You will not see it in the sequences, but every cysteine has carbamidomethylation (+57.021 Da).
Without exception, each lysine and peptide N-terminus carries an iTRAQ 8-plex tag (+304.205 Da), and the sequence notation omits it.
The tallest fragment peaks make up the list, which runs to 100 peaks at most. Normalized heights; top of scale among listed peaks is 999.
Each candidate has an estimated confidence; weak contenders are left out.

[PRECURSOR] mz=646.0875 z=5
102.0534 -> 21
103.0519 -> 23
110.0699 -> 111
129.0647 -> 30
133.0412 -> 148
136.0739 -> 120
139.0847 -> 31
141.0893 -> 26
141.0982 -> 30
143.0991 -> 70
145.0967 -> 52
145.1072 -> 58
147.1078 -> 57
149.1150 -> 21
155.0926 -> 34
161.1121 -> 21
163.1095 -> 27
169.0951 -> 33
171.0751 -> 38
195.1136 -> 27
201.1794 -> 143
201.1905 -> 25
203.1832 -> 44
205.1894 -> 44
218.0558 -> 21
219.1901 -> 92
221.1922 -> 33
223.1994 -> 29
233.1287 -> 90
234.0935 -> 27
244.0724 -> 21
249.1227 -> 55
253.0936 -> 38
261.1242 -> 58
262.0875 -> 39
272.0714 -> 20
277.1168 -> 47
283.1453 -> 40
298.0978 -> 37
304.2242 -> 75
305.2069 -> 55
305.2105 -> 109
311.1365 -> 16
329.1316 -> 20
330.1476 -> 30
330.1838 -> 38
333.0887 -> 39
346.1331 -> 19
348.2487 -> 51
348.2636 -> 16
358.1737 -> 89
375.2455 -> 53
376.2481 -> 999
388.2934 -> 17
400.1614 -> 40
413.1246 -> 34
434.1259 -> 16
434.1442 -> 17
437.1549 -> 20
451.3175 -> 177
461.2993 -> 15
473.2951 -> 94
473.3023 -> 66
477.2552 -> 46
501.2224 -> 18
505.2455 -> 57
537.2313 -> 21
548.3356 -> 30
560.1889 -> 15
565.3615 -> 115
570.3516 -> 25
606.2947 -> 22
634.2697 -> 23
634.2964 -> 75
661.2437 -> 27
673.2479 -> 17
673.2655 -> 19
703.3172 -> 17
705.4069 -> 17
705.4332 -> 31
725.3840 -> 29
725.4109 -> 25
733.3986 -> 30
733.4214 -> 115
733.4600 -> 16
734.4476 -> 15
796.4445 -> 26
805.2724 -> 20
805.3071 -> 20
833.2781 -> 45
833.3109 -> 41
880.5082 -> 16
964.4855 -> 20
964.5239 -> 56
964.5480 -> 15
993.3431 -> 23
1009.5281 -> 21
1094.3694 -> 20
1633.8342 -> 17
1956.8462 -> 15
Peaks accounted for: y1 451.3175 | y2 565.3615 | y3 725.3840 | y4 796.4445 | y6 964.5239 | y14 1956.8462 | b1 376.2481 | b2 473.3023 | b3 570.3516 | b4 733.4214 | b6 1009.5281 | y2-NH3 548.3356 | a1 348.2487 | int(CGD) 333.0887 | int(PPY) 358.1737 | int(FDH) 400.1614 | int(DHC) 413.1246 | int(PPYF) 505.2455 | int(PYFE) 537.2313 | int(FDHC) 560.1889 | immonium E 102.0534 | immonium H 110.0699 | immonium C(cam) 133.0412 | immonium Y 136.0739 | intact tag 305.2105
Call: APPYFECTCGDTFDHCPAACNK (99%)
Chemical formula: C124[13C]14H204N36[15N]2O43S4 | Backbone bonds with an ion: 11 of 21 | Protein match: Bowman-Birk type proteinase inhibitor B-II (P01067) | Location: 15-36 | Measured neutral mass: 3225.401 Da | Stretches of unproven order: F5-E6, C7-T8, C9-C16, P17-A18

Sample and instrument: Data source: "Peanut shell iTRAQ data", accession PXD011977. Sample species: Arachis hypogaea. Recorded for this sample: run type: fraction series; material: shell; extract: high-pH reversed-phase peptide fraction; itraq channels: mixed treatment conditions. Cleavage enzyme: trypsin. MS used: TripleTOF 5600.